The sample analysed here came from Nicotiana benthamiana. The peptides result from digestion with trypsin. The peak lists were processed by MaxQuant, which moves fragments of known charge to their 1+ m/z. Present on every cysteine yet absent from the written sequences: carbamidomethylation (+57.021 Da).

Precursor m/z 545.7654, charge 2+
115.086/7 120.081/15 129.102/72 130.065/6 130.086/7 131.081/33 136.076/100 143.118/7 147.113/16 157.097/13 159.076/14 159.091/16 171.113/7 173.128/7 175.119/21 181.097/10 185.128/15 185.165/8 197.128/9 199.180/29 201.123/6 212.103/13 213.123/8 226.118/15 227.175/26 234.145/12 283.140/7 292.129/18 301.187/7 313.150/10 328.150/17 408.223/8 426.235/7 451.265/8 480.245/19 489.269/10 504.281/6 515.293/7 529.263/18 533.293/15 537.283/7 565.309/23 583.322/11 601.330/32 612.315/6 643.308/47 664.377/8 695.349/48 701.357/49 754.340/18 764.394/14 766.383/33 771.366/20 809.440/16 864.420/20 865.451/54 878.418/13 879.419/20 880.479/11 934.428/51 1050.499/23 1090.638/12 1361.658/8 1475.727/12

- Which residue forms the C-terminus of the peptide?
  Lysine, symbol K.

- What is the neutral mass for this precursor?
  1089.516 Da, which is the difference m/z − 1.00728 multiplied by 2.

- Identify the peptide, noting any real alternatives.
  1. GVYQYGFEK: near certain, 99%

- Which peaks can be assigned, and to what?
  m/z 120.081: imm(F)
m/z 129.102: a2
m/z 130.086: y1-NH3
m/z 136.076: imm(Y)
m/z 147.113: y1
m/z 157.097: b2
m/z 313.150: y5-H2O++
m/z 480.245: y4
m/z 643.308: y5
m/z 754.340: y6-NH3
m/z 771.366: y6
m/z 934.428: y7